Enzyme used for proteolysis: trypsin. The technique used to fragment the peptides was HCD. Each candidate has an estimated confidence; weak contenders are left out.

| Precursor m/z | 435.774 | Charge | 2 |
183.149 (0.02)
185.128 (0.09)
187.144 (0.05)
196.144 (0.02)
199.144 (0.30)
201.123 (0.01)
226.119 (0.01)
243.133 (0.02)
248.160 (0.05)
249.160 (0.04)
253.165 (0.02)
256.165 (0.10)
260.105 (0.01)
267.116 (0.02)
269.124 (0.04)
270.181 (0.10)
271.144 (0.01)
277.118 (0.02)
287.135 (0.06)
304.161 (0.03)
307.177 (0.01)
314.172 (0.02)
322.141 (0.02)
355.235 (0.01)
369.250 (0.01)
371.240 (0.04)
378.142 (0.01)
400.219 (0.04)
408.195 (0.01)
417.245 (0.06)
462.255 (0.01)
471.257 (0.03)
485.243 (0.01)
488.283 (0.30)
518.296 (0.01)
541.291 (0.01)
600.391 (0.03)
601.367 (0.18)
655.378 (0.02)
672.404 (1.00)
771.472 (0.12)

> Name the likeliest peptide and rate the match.
VVAIAIER - very high

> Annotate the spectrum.
672.404: y6 | 488.283: y4 | 199.144: b2 | 601.367: y5 | 771.472: y7 | 270.181: b3 | 256.165: int(AIA) | 185.128: int(AI) | 287.135: y2-NH3 | 417.245: y3 | 400.219: y3-NH3 | 471.257: y4-NH3 | 304.161: y2 | 655.378: y6-NH3 | 243.133: int(IE) | 314.172: int(AIE) | 369.250: int(AIAI) | 355.235: int(VAIA)